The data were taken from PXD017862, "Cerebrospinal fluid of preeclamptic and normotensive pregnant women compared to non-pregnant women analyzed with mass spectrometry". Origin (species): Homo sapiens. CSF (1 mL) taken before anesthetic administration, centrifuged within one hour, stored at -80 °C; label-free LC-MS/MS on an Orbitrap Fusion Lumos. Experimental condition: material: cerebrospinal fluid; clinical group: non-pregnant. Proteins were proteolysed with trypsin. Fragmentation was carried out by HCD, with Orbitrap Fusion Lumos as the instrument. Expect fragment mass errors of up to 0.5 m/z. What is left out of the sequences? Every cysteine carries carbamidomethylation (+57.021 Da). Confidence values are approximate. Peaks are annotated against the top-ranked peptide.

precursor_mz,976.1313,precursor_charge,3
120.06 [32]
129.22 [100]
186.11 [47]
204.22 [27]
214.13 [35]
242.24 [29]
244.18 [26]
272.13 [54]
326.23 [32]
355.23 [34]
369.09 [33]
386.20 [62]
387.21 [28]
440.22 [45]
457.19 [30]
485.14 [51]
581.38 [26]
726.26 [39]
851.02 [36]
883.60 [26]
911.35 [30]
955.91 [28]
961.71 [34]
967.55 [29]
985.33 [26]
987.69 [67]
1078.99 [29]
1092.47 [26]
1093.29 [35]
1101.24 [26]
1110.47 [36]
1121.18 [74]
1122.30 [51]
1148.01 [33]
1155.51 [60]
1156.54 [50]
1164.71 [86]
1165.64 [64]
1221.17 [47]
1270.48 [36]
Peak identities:
985.33,y8
1155.51,y10 +GL
1270.48,y11 +D
987.69,y16²⁺
1092.47,y18²⁺ +PI
1121.18,y19²⁺ +G
1164.71,y20²⁺ +S
1221.17,y21²⁺ +I
272.13,b3 +N(+0.98)GV
386.20,b4 +N
485.14,b5 +V
1148.01,b21²⁺
242.24,y2-H2O
967.55,y8-H2O
369.09,b4-NH3
581.38,b6-NH3
883.60,b24-H2O³⁺
244.18,a3
457.19,a5
120.06,Imm-F
1156.54,y10 M+1
Match: N(+0.98)GVNVISGPIFDYDYDGLHDTEDKIK as its M+1 isotope
Confidence: very likely, 90%
Modifications: deamidation on N1 | Formula: C130H193N31O46 | Explained intensity: 54% | From protein: Autotaxin (ENPP2, Q13822) | Location: 729-754 | Organism: Homo sapiens | Observed mass: 2925.372 Da (M+1 peak) | Residues the ladder does not order: N1-V3, P9-I10, F11-Y15, G17-L18, H19-T21, E22-K26